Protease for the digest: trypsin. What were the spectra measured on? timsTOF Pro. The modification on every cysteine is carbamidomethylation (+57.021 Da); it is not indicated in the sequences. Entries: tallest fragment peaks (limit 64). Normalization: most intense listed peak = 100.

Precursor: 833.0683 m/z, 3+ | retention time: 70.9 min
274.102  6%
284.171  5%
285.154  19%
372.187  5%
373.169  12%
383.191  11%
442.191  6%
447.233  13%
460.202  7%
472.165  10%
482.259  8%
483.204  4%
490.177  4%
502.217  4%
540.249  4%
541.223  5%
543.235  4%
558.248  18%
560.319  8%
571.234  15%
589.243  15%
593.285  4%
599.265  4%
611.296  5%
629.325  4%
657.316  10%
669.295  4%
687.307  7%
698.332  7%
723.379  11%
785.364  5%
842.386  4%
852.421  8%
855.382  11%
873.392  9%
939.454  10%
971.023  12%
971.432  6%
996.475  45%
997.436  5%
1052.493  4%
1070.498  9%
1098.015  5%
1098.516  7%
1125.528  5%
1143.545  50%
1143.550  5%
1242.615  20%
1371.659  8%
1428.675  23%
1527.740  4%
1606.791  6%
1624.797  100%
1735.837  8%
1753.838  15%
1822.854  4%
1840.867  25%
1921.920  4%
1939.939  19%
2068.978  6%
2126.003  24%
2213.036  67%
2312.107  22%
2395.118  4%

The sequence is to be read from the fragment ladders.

The neutral mass calculated from the precursor m/z 833.0683 and charge 3+ is 2496.183 Da.

Series: y; read from: C-terminus; start: water plus a proton (19.018):
y2 284.171: +265.153 = a mass that would fit H + K
y3 447.233: +163.062 = Y
y4 560.319: +113.086 = L/I
y5 723.379: +163.060 = Y
y6 852.421: +129.042 = E
y7 939.454: +87.033 = S
y8 996.475: +57.021 = G
y9 1143.545: +147.070 = F
y10 1242.615: +99.070 = V
y11 1371.659: +129.044 = E
y12 1428.675: +57.016 = G
y13 1527.740: +99.065 = V
y14 1624.797: +97.057 = P
y15 1753.838: +129.041 = E
y16 1840.867: +87.029 = S
y17 1939.939: +99.072 = V
y18 2068.978: +129.039 = E
y19 2126.003: +57.025 = G
y20 2213.036: +87.033 = S
y21 2312.107: +99.071 = V
Difference between MH+ and the last y ion: 185.08 = a mass that would fit A + N, or G + Q

Take a proton (1.007) as the start and read the b series from the N-terminus:
b 285.154: +284.147 = a mass that would fit F + H, or Q + R
b 372.187: +87.033 = S
b 558.248: +186.061 = a mass that would fit W, or A + D, or E + G
b 657.316: +99.068 = V
b 873.392: +216.076 = a mass that would fit D + T, or E + S

Together the steps give [185.08 Da]VSGEVSEPVGEVFGSEYLY[265.153 Da], with each open stretch written as its mass. L is written for L/I.

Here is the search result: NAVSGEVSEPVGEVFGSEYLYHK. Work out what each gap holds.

NA weighs 185.080, for the gap of 185.08.
HK weighs 265.154, for the gap of 265.153.
Peptide mass: 2496.181 Da (calculated).

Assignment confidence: 99%
Annotated peaks: 284.17 (y2), 447.23 (y3), 560.32 (y4), 723.38 (y5), 852.42 (y6), 939.45 (y7), 996.48 (y8), 1143.55 (y9), 1242.62 (y10), 1371.66 (y11), 1428.68 (y12), 1527.74 (y13), 1624.80 (y14), 1753.84 (y15), 1840.87 (y16), 1939.94 (y17), 2068.98 (y18), 2126.00 (y19), 2213.04 (y20), 2312.11 (y21), 285.15 (b3), 372.19 (b4), 558.25 (b6), 657.32 (b7), 873.39 (b9), 1125.53 (y9-H2O), 1606.79 (y14-H2O), 1735.84 (y15-H2O), 1822.85 (y16-H2O), 1921.92 (y17-H2O), 1098.02 (y20-H2O++), 1098.52 (y20-NH3++), 541.22 (b6-NH3), 855.38 (b9-H2O), 1052.49 (b11-NH3), 629.33 (a7), 274.10 (internal SGE), 373.17 (internal VSGE), 383.19 (internal EPVG), 482.26 (internal PVGEV)